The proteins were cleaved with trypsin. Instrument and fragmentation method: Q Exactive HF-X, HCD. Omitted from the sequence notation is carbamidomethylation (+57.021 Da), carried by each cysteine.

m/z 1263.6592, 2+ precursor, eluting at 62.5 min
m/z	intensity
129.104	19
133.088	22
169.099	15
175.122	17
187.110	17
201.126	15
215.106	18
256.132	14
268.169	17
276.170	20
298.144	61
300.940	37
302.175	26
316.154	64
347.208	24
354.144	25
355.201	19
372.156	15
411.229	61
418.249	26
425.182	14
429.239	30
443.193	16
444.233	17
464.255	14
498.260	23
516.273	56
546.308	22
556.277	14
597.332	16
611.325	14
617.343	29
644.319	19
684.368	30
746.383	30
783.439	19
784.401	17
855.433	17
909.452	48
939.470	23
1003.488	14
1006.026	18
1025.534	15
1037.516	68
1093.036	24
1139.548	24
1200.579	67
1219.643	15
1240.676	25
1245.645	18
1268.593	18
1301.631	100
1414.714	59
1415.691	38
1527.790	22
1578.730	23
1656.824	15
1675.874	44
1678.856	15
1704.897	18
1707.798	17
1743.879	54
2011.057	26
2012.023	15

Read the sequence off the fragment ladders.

The precursor at m/z 1263.6592, charge 2+, has a neutral mass of 2525.304 Da.

The y ions, taken from the C-terminus, build up from water plus a proton (19.018):
y1 175.122: +156.104 = R
y2 276.170: +101.048 = T
y3 347.208: +71.038 = A
y4 418.249: +71.041 = A
y5 546.308: +128.059 = Q
y6 617.343: +71.035 = A
y7 746.383: +129.040 = E
y8 909.452: +163.069 = Y
y9 1037.516: +128.064 = Q
y10 1200.579: +163.063 = Y
y11 1301.631: +101.052 = T
y12 1414.714: +113.083 = L/I
y13 1527.790: +113.076 = L/I
y14 1656.824: +129.034 = E
Remainder from the last y ion to MH+: 869.49 = a stretch that the mass alone does not identify

b series, reading in from the N-terminus, initial value a proton (1.007):
b2 215.106: +214.099 = maybe D + V; order not shown
b3 316.154: +101.048 = T
b4 429.239: +113.085 = L/I
b5 516.273: +87.034 = S
b7 684.368: +168.095 = maybe A + P; order not shown
b8 783.439: +99.071 = V

Between the cleavages of b 783.439 and y 1656.824, by the precursor mass: 87.06 = S

Result: (214.099 Da)TLS(168.095 Da)VSELLTYQYEAQAATR, incomplete where a mass is shown. Each L may be isoleucine.

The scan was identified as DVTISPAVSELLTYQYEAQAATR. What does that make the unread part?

214.099 Da is DV, whose residues add up to 214.095.
168.095 Da is PA, whose residues add up to 168.090.
Its calculated mass is 2525.265 Da, and the precursor gives 2525.304.

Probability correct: 0.99
Peaks accounted for: y11 1301.631, y9 1037.516, y10 1200.579, b3 316.154, b3-H2O 298.144, b4-H2O 411.229, y12 1414.714, b5 516.273, y15 1743.879, y8 909.452, b7 684.368, b4 429.239, y7 746.383, y6 617.343, y4 418.249, y18 2011.057, internal TIS 302.175, y3 347.208, b5-H2O 498.260, y13 1527.790, y5 546.308, y2 276.170, b8 783.439, internal SPAV 355.201, b2 215.106, y18 2+ 1006.026, a2 187.110, y1 175.122, internal PAV 268.169, internal PAVSEL 597.332, y14 1656.824, internal VT 201.126, internal PA 169.099, internal SPA 256.132